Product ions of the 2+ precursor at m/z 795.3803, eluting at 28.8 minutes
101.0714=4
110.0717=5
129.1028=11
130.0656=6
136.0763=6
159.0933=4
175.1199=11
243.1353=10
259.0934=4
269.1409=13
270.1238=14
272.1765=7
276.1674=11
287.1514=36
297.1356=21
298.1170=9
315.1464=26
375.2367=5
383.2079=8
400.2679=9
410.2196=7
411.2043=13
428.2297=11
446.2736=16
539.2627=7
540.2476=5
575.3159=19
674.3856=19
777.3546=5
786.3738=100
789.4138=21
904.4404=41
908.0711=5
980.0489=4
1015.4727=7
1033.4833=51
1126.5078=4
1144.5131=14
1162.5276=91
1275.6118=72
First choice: QWIEEDDVEAVTR
Confidence in the match: very high
Modifications: none
Molecular formula: C68H104N18O26
Monoisotopic mass: 1588.7369 Da
Neutral mass: 1588.746 Da
Residues the ladder does not order: Q1-W2
Identified fragments:
101.0714=4 a1
110.0717=5 none
129.1028=11 none
130.0656=6 none
136.0763=6 none
159.0933=4 Imm-W
175.1199=11 y1
243.1353=10 int. IE
259.0934=4 int. EE
269.1409=13 none
270.1238=14 none
272.1765=7 none
276.1674=11 y2
287.1514=36 a2
297.1356=21 b2-H2O
298.1170=9 b2-NH3
315.1464=26 b2
375.2367=5 y3
383.2079=8 none
400.2679=9 none
410.2196=7 b3-H2O
411.2043=13 b3-NH3
428.2297=11 b3
446.2736=16 y4
539.2627=7 b4-H2O
540.2476=5 b4-NH3
575.3159=19 y5
674.3856=19 y6
777.3546=5 none
786.3738=100 prec-H2O 2+
789.4138=21 y7
904.4404=41 y8
908.0711=5 none
980.0489=4 none
1015.4727=7 y9-H2O
1033.4833=51 y9
1126.5078=4 none
1144.5131=14 y10-H2O
1162.5276=91 y10
1275.6118=72 y11

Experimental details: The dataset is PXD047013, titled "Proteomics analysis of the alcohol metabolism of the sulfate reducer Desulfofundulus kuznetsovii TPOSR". The specimen is from Desulfofundulus sp. TPOSR. Proteins were proteolysed with trypsin. Peptides were fragmented with HCD and the spectra were recorded on Orbitrap Exploris 480.